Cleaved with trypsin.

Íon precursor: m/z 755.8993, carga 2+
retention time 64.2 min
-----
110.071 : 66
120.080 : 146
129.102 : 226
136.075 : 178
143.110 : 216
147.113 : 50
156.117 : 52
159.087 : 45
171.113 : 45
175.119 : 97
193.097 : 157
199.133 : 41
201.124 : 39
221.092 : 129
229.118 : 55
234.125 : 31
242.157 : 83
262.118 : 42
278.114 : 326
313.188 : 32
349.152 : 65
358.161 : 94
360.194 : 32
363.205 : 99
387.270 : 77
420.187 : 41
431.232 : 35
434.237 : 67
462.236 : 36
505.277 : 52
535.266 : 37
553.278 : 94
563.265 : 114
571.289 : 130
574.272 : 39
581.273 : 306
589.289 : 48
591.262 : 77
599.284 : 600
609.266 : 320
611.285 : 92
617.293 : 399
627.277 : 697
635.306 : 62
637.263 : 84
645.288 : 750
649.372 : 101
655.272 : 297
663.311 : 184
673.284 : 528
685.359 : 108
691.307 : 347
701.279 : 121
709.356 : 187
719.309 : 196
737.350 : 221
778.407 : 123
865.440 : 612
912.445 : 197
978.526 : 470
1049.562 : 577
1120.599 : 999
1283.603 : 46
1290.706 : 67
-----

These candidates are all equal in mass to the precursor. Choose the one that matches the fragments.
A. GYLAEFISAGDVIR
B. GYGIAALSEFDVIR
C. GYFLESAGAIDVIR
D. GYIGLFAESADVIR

Choose B, GYGIAALSEFDVIR. How many b and y ions does each candidate match? 4 for A, 12 for B, 4 for C and 5 for D.

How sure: confident, 99%
Peak identities: 1120.599 [y10] | 865.440 [y7] | 1049.562 [y9] | 978.526 [y8] | 278.114 [b3] | 136.075 [immonium Y] | 193.097 [a2] | 120.080 [immonium F] | 221.092 [b2] | 778.407 [y6] | 649.372 [y5] | 175.119 [y1] | 387.270 [y3] | 1290.706 [y12] | 434.237 [a5] | 462.236 [b5] | 313.188 [GIAA internal]